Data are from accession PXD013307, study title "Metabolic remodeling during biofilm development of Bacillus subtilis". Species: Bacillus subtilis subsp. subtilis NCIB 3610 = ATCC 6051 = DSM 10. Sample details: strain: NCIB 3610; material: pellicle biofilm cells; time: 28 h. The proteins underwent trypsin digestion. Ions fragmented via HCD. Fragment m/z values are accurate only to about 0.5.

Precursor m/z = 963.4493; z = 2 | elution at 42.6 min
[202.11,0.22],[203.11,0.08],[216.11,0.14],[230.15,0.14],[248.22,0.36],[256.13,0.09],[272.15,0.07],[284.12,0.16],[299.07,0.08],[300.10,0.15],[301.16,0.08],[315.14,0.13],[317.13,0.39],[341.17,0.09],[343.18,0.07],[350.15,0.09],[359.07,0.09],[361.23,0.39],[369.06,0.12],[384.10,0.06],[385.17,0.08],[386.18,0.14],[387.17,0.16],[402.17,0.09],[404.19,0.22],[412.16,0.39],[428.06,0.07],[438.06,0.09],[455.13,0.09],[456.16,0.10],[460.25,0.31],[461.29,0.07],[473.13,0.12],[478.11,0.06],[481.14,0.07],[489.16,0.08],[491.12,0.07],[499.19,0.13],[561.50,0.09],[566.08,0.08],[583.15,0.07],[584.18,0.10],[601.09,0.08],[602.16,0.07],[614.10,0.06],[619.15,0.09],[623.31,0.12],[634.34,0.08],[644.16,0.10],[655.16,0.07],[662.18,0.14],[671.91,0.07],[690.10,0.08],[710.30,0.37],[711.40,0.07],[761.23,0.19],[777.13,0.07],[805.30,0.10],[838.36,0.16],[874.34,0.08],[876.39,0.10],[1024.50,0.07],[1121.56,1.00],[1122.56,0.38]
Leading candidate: SNDSSQADPWQSYVLTK
Estimated confidence: very strong
Mods: none | Theoretical neutral mass: 1924.8803 Da | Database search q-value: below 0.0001 | Source protein: Asparagine synthetase [glutamine-hydrolyzing] 2 (asnH, P42113) | Residues whose order the peaks leave open: S1-N2, T16-K17
Identified fragments:
ion	m/z
b2	202.11
y2-H2O	230.15
y2	248.22
b3-H2O	299.07
b3-NH3	300.10
b3	317.13
y3-H2O	343.18
y3	361.23
b4-H2O	386.18
b4-NH3	387.17
b4	404.19
y4	460.25
y4 M+1	461.29
b5-H2O	473.13
b5	491.12
y9++	561.50
b6-H2O	601.09
b6	619.15
y5	623.31
a7	662.18
b7	690.10
y6	710.30
y6 M+1	711.40
b8	805.30
y7	838.36
y8	1024.50
y9	1121.56
y9 M+1	1122.56